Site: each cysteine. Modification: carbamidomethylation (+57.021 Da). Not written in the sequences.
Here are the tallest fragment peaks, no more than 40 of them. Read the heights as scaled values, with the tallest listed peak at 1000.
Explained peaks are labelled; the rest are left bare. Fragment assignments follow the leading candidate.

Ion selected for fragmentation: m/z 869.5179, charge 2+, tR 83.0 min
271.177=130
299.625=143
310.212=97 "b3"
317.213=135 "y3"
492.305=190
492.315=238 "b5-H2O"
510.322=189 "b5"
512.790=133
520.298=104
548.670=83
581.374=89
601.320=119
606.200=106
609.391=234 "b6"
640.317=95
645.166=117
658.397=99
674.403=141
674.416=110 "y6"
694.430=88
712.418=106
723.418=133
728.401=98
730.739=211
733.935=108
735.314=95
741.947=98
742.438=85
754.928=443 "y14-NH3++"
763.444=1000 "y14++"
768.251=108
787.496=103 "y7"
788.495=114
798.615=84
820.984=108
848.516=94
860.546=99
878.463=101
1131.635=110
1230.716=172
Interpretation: VLPSIVNEVLK(+43.01)SVVAK
Match probability: 35%
Measured neutral mass: 1737.021 Da

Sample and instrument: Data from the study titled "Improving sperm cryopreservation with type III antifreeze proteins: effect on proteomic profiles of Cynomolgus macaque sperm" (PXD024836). Sample details: organism: Macaca fascicularis; material: sperm. Proteins were proteolysed with trypsin. Spectra were acquired on timsTOF Pro.